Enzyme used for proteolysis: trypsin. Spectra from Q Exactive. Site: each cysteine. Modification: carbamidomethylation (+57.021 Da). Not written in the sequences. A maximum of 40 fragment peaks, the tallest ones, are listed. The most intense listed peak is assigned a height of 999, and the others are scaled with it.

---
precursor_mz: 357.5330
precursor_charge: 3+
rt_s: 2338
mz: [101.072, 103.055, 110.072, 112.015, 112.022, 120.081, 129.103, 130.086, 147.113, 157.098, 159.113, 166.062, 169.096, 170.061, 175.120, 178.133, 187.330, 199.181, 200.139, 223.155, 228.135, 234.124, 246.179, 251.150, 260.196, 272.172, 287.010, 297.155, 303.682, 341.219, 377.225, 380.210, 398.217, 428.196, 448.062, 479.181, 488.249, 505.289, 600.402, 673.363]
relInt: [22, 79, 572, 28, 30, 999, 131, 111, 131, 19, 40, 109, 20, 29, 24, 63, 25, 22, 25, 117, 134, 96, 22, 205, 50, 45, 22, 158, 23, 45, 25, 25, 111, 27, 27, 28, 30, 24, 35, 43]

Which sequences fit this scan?
FLHPAQMVK
Conf.: secure, 99%

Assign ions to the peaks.
101.07 -> immonium Q; 110.07 -> immonium H; 120.08 -> immonium F; 129.10 -> y1-H2O; 130.09 -> y1-NH3; 147.11 -> y1; 169.10 -> internal-PA; 223.16 -> internal-LH-CO; 246.18 -> y2; 251.15 -> internal-LH; 297.16 -> internal-PAQ; 377.23 -> y3; 380.21 -> b3-H2O; 398.22 -> b3; 428.20 -> internal-PAQM; 488.25 -> y4-NH3; 505.29 -> y4; 673.36 -> y6